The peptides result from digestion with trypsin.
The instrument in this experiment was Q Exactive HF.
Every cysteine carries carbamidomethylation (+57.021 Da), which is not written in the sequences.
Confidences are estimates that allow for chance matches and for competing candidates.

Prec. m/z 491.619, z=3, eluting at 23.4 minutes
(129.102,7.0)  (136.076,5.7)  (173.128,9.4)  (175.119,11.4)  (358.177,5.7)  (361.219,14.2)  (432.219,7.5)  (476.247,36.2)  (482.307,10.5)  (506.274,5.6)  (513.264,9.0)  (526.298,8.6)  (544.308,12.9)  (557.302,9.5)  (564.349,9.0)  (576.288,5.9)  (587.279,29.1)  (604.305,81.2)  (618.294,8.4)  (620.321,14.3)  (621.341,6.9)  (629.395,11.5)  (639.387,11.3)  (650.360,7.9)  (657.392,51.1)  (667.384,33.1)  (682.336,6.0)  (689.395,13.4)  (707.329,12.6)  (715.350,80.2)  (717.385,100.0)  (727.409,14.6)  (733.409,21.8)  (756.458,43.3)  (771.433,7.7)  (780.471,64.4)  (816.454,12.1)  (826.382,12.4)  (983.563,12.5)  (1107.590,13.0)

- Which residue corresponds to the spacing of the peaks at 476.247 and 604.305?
  Here the gap is 128.058, a match for glutamine (Q) with its residue mass of 128.059.

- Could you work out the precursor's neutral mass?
  Subtract 1.00728 from the m/z and multiply the result by 3: 1471.835 Da.

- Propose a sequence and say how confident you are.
  KVAASSLVLQDVSR
Confidence: 99%
Other possibilities: n/a

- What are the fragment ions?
  y(1) 175.12
y(3) 361.22
y(4) 476.25
b(6)-18 526.30
b(6) 544.31
y(5)-17 587.28
y(5) 604.31
a(7) 629.40
b(7)-18 639.39
b(7) 657.39
y(6) 717.39
b(8) 756.46
y(7) 816.45

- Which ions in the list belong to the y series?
  y1, y3, y4, y5, y6 and y7.

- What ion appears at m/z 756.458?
  At m/z 756.458 the ion is b(8), which denotes the first 8 residues (KVAASSLV), charge 1+.

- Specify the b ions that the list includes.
  b6, b7 and b8.